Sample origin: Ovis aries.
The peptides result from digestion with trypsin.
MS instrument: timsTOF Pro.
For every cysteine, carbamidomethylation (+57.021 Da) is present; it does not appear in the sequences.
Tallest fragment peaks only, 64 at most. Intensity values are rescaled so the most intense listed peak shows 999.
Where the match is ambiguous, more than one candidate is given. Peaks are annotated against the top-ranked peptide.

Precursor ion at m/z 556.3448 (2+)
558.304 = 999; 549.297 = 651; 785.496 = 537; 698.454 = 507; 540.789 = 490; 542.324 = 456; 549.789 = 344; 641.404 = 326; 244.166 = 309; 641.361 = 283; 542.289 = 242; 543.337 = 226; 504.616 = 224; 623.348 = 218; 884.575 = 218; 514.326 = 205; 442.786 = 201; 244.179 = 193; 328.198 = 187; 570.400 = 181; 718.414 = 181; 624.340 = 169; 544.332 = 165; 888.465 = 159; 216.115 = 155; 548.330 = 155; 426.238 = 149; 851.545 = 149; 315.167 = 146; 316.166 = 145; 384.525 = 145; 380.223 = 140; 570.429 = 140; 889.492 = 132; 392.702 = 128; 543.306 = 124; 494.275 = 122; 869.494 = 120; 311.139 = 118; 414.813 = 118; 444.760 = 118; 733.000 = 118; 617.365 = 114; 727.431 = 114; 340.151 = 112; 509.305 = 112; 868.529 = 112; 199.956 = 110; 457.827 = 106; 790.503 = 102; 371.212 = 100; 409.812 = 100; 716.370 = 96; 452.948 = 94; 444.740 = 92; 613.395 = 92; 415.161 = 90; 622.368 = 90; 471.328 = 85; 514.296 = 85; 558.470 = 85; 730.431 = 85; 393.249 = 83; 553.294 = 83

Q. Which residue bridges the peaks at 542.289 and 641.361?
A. The residue mass of valine (V) is 99.068, which matches the gap of 99.072.

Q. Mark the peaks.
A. 785.50: y7 | 698.45: y6 | 244.17: y2 | 641.36: b7 | 542.29: b6 | 623.35: b7-H2O | 442.79: y8²⁺ | 570.40: y5 | 624.34: b7-NH3 | 315.17: int. VSQ | 868.53: b9 | 471.33: y4 | 514.30: a6 | 393.25: y7²⁺

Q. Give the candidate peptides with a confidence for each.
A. GGIVSQVKVPK
P(correct): 0.99

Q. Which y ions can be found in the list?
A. y2, y4, y5, y6, y7 and y8.